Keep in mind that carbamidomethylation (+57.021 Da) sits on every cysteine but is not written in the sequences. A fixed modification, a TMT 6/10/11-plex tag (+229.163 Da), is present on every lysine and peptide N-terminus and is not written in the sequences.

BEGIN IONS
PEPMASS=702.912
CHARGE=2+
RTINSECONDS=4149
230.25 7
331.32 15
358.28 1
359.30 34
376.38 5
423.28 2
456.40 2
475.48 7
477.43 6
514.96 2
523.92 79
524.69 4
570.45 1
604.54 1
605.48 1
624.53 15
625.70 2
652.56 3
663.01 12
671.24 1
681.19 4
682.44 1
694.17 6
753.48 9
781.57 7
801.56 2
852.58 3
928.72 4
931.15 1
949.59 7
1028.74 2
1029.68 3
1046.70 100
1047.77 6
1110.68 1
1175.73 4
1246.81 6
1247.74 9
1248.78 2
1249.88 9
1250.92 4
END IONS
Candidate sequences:
1) EPPVEFTK, 0.99
Modifications: only the fixed ones
Explained intensity: 80%
Protein: Titin (Ttn, A2ASS6)
Position in protein: 14071-14078
Observed mass: 1403.809 Da
Order not shown by the fragments: none
Peak identities:
a1 331.32
b1 359.30
y1 376.38
b2 456.40
y6++ 475.48
y2 477.43
y7++ 523.92
y3 624.53
y3 M+1 625.70
b4 652.56
precursor-H2O++ 694.17
y4 753.48
b5 781.57
y5 852.58
b6 928.72
y6 949.59
y7-H2O 1028.74
y7 1046.70
y7 M+1 1047.77

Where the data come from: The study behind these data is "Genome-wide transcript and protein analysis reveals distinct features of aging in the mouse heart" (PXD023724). This one is from Mus musculus. Whole hearts lysed in SDS buffer, reduced/alkylated, methanol/chloroform precipitated, Lys-C/trypsin digested, TMT 10-plex labelled, basic reversed-phase fractionated into 24 fractions, LC-MS/MS on Orbitrap Fusion. The sample: strain: Diversity Outbred; material: heart; mixed in run: 10 mice of ages 6, 12 and 18 months, both sexes. The enzyme used for digestion was trypsin. The fragmentation method was CID, and the measurements were made on Orbitrap Fusion. Low-resolution MS/MS; allow 0.5 m/z on fragment masses.